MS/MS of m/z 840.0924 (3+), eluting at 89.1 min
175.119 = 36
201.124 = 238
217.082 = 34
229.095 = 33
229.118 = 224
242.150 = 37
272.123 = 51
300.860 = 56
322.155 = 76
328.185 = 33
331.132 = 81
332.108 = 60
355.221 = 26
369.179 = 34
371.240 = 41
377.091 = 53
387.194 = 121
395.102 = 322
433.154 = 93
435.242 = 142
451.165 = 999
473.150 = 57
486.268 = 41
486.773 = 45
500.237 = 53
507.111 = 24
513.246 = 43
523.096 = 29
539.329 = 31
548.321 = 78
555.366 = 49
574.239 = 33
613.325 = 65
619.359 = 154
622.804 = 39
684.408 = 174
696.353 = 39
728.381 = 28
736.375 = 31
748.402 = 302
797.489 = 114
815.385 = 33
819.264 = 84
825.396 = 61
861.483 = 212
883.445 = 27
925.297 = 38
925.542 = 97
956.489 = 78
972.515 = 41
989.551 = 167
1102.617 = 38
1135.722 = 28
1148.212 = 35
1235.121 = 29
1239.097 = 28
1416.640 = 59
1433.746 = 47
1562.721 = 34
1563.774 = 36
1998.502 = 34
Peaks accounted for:
mz,ion
175.12,y1
322.16,y2
435.24,y3
548.32,y4
619.36,y5
748.40,y6
861.48,y7
989.55,y8
1102.62,y9
1433.75,y12
229.12,b2
328.19,b3
500.24,b5
613.33,b6
956.49,b9
1416.64,b13
371.24,y3-CH4SO
684.41,y6-CH4SO
797.49,y7-CH4SO
925.54,y8-CH4SO
972.52,y8-NH3
486.27,y8-H2O^2+
696.35,b7-H2O
825.40,b8-H2O
201.12,a2
217.08,internal ES
242.15,internal IQ
272.12,internal VGN[Deamidated]
332.11,internal SED
486.77,y8-H2O^2+ isotope
Peptide: DIVGN[Deamidated]LTELESEDIQIEALLM[Oxidation]R - 95%
Mods: deamidation on N5 and oxidation on M21
Molecular formula: C107H180N26O41S
Error: +1.3 ppm
Matched intensity: 52%
Cleavages seen: 15 of 21
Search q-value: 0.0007
Order taken from the database: D1-I2, G4-N5, T7-L9, S11-D13

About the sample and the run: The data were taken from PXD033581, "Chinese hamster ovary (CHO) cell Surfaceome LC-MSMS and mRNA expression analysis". Sample origin: Cricetulus griseus. Cleaved with trypsin. MS used: Q Exactive HF-X.